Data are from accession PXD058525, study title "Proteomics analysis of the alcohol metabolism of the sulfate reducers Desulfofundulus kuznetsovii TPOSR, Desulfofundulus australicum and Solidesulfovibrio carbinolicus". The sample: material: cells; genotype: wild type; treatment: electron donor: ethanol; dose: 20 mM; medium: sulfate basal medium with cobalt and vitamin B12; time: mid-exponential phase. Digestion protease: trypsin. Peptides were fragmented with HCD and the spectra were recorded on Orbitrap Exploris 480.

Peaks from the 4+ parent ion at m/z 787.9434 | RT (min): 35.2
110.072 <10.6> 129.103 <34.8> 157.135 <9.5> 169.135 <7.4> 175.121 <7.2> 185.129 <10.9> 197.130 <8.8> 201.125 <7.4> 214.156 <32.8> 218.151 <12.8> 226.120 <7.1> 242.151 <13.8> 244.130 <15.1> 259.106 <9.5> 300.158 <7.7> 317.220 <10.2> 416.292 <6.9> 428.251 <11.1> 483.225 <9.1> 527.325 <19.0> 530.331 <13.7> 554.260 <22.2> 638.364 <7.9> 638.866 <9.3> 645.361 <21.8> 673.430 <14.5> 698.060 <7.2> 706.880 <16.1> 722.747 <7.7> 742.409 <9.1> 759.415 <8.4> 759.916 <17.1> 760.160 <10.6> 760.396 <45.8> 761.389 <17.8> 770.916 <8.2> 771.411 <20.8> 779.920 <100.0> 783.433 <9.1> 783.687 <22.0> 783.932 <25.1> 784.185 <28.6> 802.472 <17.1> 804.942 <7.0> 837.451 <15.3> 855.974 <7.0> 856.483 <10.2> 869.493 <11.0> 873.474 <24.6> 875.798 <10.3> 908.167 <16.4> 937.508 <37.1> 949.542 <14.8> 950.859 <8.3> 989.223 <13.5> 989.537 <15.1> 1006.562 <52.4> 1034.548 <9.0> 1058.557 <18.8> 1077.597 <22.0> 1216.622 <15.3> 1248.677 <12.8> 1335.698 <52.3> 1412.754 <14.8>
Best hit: IADKVLAQLEGHYGIKPVGTGQIDDLLER - fairly confident
Protein: Amidohydrolase (C3Y92_13260, A0A4V0YR07) | Position in protein: 14-42 | Measured neutral mass: 3147.744 Da
Peak identities:
* 760.396 = y6
* 937.508 = y17^2
* 784.185 = precursor-NH3^4 2nd isotope
* 783.932 = precursor-NH3^4 isotope
* 873.474 = y7
* 783.687 = precursor-NH3^4
* 645.361 = y5
* 527.325 = b5
* 1058.557 = y9
* 706.880 = y13^2
* 1216.622 = y11
* 1412.754 = y13
* 530.331 = y4
* 428.251 = b4
* 185.129 = b2
* 110.072 = H immonium
* 856.483 = y16^2 isotope
* 157.135 = a2
* 638.866 = b12^2 isotope
* 783.433 = precursor-H2O^4
* 1034.548 = y19^2
* 759.415 = b22^3
* 770.916 = y14^2
* 638.364 = b12^2
* 300.158 = b3
* 175.121 = y1
* 855.974 = y16^2
* 804.942 = b15^2
Probably mixed in: QISGNAGFEGSIVVAK, 2+, precursor 788.93. Ions: y2 218.151, b2 242.151, y3 317.220, y4 416.292, y7 673.430, y8 802.472, y9 949.542, y10 1006.562, y11 1077.597, y14 1335.698